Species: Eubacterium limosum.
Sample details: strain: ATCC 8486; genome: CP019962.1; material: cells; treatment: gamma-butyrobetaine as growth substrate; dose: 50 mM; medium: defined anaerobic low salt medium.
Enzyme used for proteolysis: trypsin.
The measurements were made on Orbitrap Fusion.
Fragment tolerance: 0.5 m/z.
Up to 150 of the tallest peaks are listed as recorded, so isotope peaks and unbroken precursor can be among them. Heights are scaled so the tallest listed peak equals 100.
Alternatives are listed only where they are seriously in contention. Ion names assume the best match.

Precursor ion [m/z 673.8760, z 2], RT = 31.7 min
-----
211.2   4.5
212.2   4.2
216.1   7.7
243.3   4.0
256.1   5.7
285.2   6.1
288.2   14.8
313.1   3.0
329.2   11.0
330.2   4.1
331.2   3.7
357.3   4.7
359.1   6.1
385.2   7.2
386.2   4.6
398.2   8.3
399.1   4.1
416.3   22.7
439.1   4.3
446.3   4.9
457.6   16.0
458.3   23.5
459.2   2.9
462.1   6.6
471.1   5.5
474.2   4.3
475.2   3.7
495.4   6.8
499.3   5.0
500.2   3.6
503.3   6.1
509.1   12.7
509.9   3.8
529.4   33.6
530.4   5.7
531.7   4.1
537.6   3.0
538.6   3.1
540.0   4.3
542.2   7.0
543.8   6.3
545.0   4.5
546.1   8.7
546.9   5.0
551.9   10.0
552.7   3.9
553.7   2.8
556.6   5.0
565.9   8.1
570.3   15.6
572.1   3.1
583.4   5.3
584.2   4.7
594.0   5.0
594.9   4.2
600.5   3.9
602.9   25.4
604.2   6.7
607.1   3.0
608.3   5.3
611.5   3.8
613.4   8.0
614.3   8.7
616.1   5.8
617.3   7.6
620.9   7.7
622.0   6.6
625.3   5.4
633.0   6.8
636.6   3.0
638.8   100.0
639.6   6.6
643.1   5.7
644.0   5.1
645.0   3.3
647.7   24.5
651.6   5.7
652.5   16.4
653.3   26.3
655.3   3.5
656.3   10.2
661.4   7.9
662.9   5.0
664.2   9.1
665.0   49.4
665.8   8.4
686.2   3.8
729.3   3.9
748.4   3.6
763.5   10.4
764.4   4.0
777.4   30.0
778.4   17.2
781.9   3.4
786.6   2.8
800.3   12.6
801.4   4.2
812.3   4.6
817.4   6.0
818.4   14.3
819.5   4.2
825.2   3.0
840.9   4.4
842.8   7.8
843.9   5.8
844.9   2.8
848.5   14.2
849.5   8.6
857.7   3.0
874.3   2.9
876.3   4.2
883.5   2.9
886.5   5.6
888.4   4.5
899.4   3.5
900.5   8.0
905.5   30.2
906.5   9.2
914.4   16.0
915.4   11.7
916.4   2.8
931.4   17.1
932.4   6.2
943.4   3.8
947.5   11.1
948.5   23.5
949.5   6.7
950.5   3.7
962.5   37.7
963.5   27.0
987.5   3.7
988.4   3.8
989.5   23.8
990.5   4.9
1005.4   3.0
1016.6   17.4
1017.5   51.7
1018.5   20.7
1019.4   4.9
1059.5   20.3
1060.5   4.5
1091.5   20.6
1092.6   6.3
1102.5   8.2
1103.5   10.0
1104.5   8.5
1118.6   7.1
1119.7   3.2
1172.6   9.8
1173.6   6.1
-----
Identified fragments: 288.2 (y2 +IR) | 416.3 (y3 +Q) | 529.4 (y4 +L) | 777.4 (y6 +TF) | 848.5 (y7 +A) | 905.5 (y8 +G) | 962.5 (y9 +G) | 1091.5 (y10 +E) | 602.9 (y11(2+) +I) | 638.8 (y12(2+) +A) | 256.1 (b3 +AAI) | 385.2 (b4 +E) | 499.3 (b6 +GG) | 570.3 (b7 +A) | 818.4 (b9 +TF) | 931.4 (b10 +L) | 1059.5 (b11 +Q) | 1172.6 (b12 +I) | 398.2 (y3-H2O) | 888.4 (y8-NH3) | 653.3 (b8-H2O) | 800.3 (b9-H2O) | 665.0 (prec-H2O(2+)) | 530.4 (y4 M+1) | 778.4 (y6 M+1) | 801.4 (b9-H2O M+1) | 819.5 (b9 M+1) | 849.5 (y7 M+1) | 906.5 (y8 M+1) | 932.4 (b10 M+1) | 963.5 (y9 M+1) | 1060.5 (b11 M+1) | 1092.6 (y10 M+1) | 1173.6 (b12 M+1)
Interpretation: AAIEGGATFLQIR
Assignment confidence: 0.99
PTMs: none | Theoretical neutral mass: 1345.7354 Da | Error: +1.5 ppm | Intensity explained: 44% | Cleavages seen: 11 of 12 | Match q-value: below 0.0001 | Source protein: Thiamine-phosphate synthase (thiE, A0ABT5UP36) | Residues: 32-44 | Protein's organism: Eubacterium limosum | Observed mass: 1345.737 Da | Stretches of unproven order: T8-F9